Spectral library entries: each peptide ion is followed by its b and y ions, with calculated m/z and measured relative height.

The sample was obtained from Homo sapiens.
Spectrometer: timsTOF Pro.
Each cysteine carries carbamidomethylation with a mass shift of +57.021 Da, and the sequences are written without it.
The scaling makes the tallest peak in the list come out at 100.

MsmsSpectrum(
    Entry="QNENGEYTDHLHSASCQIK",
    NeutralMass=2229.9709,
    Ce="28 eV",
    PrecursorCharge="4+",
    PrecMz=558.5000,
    peak_list={388.255: (86, "y3+"), 486.194: (96, "b4+"), 543.216: (55, "b5+"), 590.798: (96, "y10++"), 635.318: (53, "y5+"), 648.312: (81, "y11++"), 698.836: (84, "y12++"), 706.355: (74, "y6+"), 763.319: (55, "b13++"), 780.367: (100, "y13++"), 793.387: (58, "y7+"), 842.353: (10, "b15++"), 930.446: (82, "y8+")}
)

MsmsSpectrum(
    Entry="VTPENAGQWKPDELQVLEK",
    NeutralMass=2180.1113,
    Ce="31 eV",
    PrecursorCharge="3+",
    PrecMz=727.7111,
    peak_list={276.155: (28, "y2+"), 389.239: (17, "y3+"), 427.219: (23, "b4+"), 487.264: (38, "y8++"), 488.308: (14, "y4+"), 535.790: (61, "y9++"), 556.280: (30, "b10++"), 612.299: (18, "b6+"), 616.366: (25, "y5+"), 662.320: (36, "b12++"), 669.320: (31, "b7+"), 692.877: (26, "y11++"), 729.451: (41, "y6+"), 756.906: (24, "y12++"), 783.383: (43, "b14++"), 785.417: (36, "y13++"), 797.379: (35, "b8+"), 858.493: (15, "y7+"), 877.957: (39, "y15++"), 942.479: (51, "y16++"), 973.520: (12, "y8+"), 991.005: (100, "y17++"), 1041.529: (39, "y18++"), 1070.573: (18, "y9+"), 1198.668: (14, "y10+")}
)

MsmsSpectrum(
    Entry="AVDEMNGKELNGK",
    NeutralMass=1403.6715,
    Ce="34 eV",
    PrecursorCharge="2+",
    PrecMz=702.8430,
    peak_list={286.140: (41, "b3+"), 318.177: (56, "y3+"), 415.182: (77, "b4+"), 431.261: (64, "y4+"), 546.223: (99, "b5+"), 560.304: (25, "y5+"), 660.266: (55, "b6+"), 717.287: (100, "b7+"), 745.420: (54, "y7+"), 845.382: (36, "b8+"), 859.463: (76, "y8+"), 990.504: (21, "y9+"), 1087.509: (47, "b10+"), 1119.546: (14, "y10+"), 1201.552: (37, "b11+"), 1234.573: (23, "y11+")}
)

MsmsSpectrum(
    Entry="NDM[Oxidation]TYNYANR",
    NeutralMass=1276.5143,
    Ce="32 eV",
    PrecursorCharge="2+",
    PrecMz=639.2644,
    peak_list={230.077: (100, "b2+"), 289.162: (70, "y2+"), 360.199: (53, "y3+"), 523.262: (70, "y4+"), 637.305: (43, "y5+"), 800.369: (7, "y6+"), 901.416: (64, "y7+")}
)